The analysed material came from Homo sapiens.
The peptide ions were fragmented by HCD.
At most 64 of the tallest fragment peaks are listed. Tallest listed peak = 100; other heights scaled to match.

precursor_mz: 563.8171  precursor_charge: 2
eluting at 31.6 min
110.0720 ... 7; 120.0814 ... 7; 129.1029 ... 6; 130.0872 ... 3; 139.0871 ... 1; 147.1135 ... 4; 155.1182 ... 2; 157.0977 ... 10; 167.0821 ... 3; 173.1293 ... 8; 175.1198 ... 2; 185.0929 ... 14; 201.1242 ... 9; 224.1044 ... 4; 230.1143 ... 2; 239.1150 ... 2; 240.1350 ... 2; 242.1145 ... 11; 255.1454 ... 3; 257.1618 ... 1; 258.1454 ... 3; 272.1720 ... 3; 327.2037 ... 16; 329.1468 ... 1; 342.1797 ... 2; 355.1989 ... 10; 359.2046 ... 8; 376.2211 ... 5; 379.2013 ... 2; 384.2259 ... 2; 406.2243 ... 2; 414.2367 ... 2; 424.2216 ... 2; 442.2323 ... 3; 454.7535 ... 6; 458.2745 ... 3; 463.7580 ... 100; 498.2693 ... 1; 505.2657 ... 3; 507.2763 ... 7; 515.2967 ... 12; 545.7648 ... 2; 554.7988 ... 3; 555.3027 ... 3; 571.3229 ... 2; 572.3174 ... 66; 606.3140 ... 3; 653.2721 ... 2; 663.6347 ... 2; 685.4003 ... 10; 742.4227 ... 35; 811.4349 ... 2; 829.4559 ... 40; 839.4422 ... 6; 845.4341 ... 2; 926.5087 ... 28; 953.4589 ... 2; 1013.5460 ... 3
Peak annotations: 463.7580 is y10(2+), 572.3174 is y6, 829.4559 is y9, 742.4227 is y8, 926.5087 is y10, 327.2037 is int. IGGV, 185.0929 is int. SP, 515.2967 is y5, 242.1145 is int. PSG, 355.1989 is int. PSGI, 685.4003 is y7, 157.0977 is int. GV, 201.1242 is b2, 173.1293 is a2, 359.2046 is y3, 507.2763 is y11(2+), 454.7535 is y10-H2O(2+), 129.1029 is int. GV-CO, 224.1044 is int. PSG-H2O, 167.0821 is int. SP-H2O, 272.1720 is y2, 442.2323 is b5, 258.1454 is int. SGI, 458.2745 is y4, 255.1454 is y2-NH3, 1013.5460 is y11, 414.2367 is a5, 175.1198 is y1, 240.1350 is int. SGI-H2O, 406.2243 is y9-H2O(2+), 424.2216 is b5-H2O, 342.1797 is y3-NH3, 329.1468 is int. SPSG, 498.2693 is y5-NH3
Ranking:
1. LSPSGIGGVSPR (0.99)
Elemental formula: C48H83N15O16; Calculated monoisotopic mass: 1125.6142 Da; Explained intensity: 86%; Taxon: Homo sapiens; Neutral mass: 1125.620 Da